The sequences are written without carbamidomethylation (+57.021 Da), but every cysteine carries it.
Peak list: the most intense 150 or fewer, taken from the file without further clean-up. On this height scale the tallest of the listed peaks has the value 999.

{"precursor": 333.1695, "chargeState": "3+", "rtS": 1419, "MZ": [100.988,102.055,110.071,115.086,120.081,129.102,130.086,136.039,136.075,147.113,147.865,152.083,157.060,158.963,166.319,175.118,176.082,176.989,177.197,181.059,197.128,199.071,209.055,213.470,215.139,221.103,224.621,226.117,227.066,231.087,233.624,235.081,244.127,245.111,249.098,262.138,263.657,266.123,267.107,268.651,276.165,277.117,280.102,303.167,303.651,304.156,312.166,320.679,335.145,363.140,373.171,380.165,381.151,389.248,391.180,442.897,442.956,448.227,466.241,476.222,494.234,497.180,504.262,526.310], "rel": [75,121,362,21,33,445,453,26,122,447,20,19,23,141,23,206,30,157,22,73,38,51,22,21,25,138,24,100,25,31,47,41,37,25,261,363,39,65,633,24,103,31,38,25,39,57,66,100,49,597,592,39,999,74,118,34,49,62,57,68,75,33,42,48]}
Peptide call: EHNIIEDK - high
Mods: none
Monoisotopic mass: 996.4876 Da
Error: -1.0 ppm
Share of listed intensity explained: 69%
Backbone bonds with an ion: 6 of 7
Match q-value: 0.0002
Order not fixed by the main ion series: E1-H2
Labelled peaks: 381.151 b3 | 267.107 b2 | 363.140 b3-18 | 373.171 y3-18 | 130.086 y1-17 | 147.113 y1 | 129.102 y1-18 | 262.138 y2 | 110.071 H immonium | 249.098 b2-18 | 102.055 a1 | 391.180 y3 | 494.234 b4 | 476.222 b4-18 | 466.241 a4 | 504.262 y4 | 244.127 y2-18 | 245.111 y2-17

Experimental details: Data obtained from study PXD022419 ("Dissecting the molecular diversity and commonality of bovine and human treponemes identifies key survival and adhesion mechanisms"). Sample details: material: cell pellet. Digestion was done with trypsin. MS instrument: Q Exactive.